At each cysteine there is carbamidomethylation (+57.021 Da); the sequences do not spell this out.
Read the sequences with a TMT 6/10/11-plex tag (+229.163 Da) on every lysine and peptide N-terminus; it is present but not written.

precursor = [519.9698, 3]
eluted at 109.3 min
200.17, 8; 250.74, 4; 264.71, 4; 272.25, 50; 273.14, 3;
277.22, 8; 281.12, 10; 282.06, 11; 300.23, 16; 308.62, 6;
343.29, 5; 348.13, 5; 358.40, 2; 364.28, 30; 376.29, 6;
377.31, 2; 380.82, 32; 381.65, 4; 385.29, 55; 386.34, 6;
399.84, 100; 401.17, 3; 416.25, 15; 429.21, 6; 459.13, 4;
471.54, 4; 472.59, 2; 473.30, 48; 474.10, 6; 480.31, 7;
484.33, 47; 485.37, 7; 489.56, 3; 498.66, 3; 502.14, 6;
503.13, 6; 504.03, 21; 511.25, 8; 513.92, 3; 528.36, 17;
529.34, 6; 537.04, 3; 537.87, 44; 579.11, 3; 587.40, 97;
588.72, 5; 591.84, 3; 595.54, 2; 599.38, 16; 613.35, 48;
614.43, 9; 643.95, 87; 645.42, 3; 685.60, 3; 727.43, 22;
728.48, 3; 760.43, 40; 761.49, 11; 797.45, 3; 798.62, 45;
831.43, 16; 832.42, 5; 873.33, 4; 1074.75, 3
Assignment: QAVAQAFEVIPR, probability 99%
Modified residues: only the fixed ones
Elemental formula: C68[13C]4H117N18[15N]O19
Precursor error: -0.1 ppm
Matched intensity: 84%
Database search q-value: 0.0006
Observed mass: 1556.888 Da
Matched peaks:
200.17, 8 (?); 250.74, 4 (?); 264.71, 4 (?); 272.25, 50 (y2); 273.14, 3 (?);
277.22, 8 (?); 281.12, 10 (?); 282.06, 11 (?); 300.23, 16 (b4++); 308.62, 6 (?);
343.29, 5 (?); 348.13, 5 (?); 358.40, 2 (?); 364.28, 30 (b5++); 376.29, 6 (?);
377.31, 2 (?); 380.82, 32 (y6++); 381.65, 4 (?); 385.29, 55 (y3); 386.34, 6 (y3 13C);
399.84, 100 (b6++); 401.17, 3 (?); 416.25, 15 (y7++); 429.21, 6 (b2); 459.13, 4 (?);
471.54, 4 (?); 472.59, 2 (?); 473.30, 48 (b7++); 474.10, 6 (?); 480.31, 7 (y8++);
484.33, 47 (y4); 485.37, 7 (y4 13C); 489.56, 3 (?); 498.66, 3 (?); 502.14, 6 (?);
503.13, 6 (?); 504.03, 21 (?); 511.25, 8 (b3-NH3); 513.92, 3 (?); 528.36, 17 (b3);
529.34, 6 (b3 13C); 537.04, 3 (?); 537.87, 44 (b8++); 579.11, 3 (?); 587.40, 97 (b9++);
588.72, 5 (?); 591.84, 3 (?); 595.54, 2 (?); 599.38, 16 (b4); 613.35, 48 (y5);
614.43, 9 (y5 13C); 643.95, 87 (b10++); 645.42, 3 (?); 685.60, 3 (?); 727.43, 22 (b5);
728.48, 3 (b5 13C); 760.43, 40 (y6); 761.49, 11 (y6 13C); 797.45, 3 (?); 798.62, 45 (b6);
831.43, 16 (y7); 832.42, 5 (y7 13C); 873.33, 4 (?); 1074.75, 3 (?)

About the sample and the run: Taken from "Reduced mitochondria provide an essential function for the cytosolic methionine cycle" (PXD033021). The sample under study is from Paratrimastix pyriformis. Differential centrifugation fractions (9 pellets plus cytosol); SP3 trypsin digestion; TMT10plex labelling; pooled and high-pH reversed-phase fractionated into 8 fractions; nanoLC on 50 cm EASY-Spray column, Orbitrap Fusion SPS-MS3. Experimental condition: material: cells; tmt channels: differential centrifugation subcellular fractions (LOPIT). The peptides result from digestion with trypsin. The instrument in this experiment was Orbitrap Fusion; ions were fragmented by CID. Fragment m/z values are accurate only to about 0.5.